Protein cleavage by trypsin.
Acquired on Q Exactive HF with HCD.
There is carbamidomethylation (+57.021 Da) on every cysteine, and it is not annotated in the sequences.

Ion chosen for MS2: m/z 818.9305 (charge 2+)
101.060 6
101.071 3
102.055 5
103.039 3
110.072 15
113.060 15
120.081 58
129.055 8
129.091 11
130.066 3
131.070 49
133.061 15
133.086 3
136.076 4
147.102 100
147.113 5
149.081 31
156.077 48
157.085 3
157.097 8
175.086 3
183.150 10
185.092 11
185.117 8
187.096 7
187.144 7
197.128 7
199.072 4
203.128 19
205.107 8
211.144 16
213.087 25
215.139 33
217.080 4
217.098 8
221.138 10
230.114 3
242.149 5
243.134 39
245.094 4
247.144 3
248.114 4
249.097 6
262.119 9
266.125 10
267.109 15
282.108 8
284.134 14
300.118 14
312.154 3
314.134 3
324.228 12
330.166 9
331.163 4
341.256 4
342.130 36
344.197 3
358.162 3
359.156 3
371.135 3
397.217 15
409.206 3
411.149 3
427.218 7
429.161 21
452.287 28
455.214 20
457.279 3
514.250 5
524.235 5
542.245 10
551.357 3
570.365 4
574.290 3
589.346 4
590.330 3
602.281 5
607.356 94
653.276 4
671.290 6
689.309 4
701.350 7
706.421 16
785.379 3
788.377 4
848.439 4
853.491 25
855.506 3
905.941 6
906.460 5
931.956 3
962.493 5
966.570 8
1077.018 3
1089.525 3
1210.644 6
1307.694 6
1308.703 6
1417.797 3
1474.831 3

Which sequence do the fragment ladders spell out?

In neutral form, the 2+ precursor at m/z 818.9305 has a mass of 1635.846 Da.

From a start of water plus a proton (19.018), the y ions read from the C-terminal end:
y1 156.077: +137.059 = H
y2 284.134: +128.057 = Q
y3 397.217: +113.083 = L/I
y5 607.356: +210.139 = a gap consistent with L/I + P
y6 706.421: +99.065 = V
y7 853.491: +147.070 = F
y8 966.570: +113.079 = L/I
y10 1210.644: +244.074 = a gap consistent with D + E, or M(+15.99) + P
y11 1307.694: +97.050 = P
Delta mass, final y ion to intact peptide (MH+): 329.16 = residues not identified by this step

b fragments, read from the N-terminus, starting with one proton (1.007):
b2 243.134: +242.127 = a gap consistent with E + L/I, or K + N
b3 330.166: +87.032 = S
b4 427.218: +97.052 = P
b5 542.245: +115.027 = D
b6 671.290: +129.045 = E

These steps get as far as [242.127]SPDELFV[210.139]LQH, leaving the gaps open. L = Leu or Ile.

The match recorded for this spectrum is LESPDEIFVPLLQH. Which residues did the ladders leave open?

242.127: LE, 242.127 by calculation
210.139: PL, 210.137 by calculation
Its calculated mass is 1635.851 Da, and the precursor gives 1635.846.

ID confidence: 99%
Annotation: 101.071 [imm Q] | 102.055 [imm E] | 110.072 [imm H] | 120.081 [imm F] | 156.077 [y1] | 215.139 [a2] | 243.134 [b2] | 266.125 [y2-18] | 267.109 [y2-17] | 282.108 [int SPD-18] | 284.134 [y2] | 300.118 [int SPD] | 312.154 [b3-18] | 314.134 [int ESP] | 324.228 [int PLL] | 330.166 [b3] | 342.130 [int PDE] | 344.197 [int FVP] | 358.162 [int DEI] | 397.217 [y3] | 409.206 [b4-18] | 427.218 [b4] | 429.161 [int ESPD] | 452.287 [int PLLQ] | 455.214 [int PDEI] | 457.279 [int IFVP] | 514.250 [a5] | 524.235 [b5-18] | 542.245 [b5] | 590.330 [y5-17] | 602.281 [int PDEIF] | 607.356 [y5] | 653.276 [b6-18] | 671.290 [b6] | 701.350 [int PDEIFV] | 706.421 [y6] | 853.491 [y7] | 966.570 [y8] | 1210.644 [y10] | 1307.694 [y11] | 1308.703 [y11+i]